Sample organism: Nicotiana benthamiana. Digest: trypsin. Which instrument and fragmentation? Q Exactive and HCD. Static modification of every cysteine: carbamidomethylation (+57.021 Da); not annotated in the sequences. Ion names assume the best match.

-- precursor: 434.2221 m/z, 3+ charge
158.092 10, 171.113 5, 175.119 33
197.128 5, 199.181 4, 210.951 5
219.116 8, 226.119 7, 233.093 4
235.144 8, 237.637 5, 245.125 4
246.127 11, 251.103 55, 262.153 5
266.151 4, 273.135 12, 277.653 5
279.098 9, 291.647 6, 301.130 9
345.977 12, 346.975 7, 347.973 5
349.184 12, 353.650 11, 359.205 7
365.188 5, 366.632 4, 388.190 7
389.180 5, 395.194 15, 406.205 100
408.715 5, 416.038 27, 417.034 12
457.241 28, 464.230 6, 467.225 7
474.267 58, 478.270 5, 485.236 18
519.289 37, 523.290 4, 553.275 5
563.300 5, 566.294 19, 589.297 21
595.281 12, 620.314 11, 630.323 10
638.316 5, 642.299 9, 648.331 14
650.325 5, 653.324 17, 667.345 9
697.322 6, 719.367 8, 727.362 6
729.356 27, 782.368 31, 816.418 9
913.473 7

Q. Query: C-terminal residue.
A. Arginine (R).

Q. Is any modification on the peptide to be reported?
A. Modifications to report: none.

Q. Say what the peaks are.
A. 175.12 = y1, 262.15 = y2, 349.18 = y3, 406.21 = y4, 519.29 = y5, 648.33 = y6, 719.37 = y7, 816.42 = y8, 408.72 = y8^2, 913.47 = y9, 457.24 = y9^2, 485.24 = b5, 291.65 = b6^2, 653.32 = b7, 782.37 = b8, 158.09 = y1-17, 245.13 = y2-17, 389.18 = y4-17, 630.32 = y6-18, 467.23 = b5-18, 171.11 = internal LG, 266.15 = internal PPA, 395.19 = internal PPAE

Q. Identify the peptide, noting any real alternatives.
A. {"GSDKPPAELGSSR": "99%"}

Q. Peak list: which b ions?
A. b5, b6, b7 and b8.

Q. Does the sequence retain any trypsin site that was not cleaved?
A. Zero missed sites.

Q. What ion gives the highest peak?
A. The peak at m/z 406.205 is assigned to y4, which represents the last 4 residues (GSSR), charge 1+.

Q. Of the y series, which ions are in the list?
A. y1, y2, y3, y4, y5, y6, y7, y8 and y9.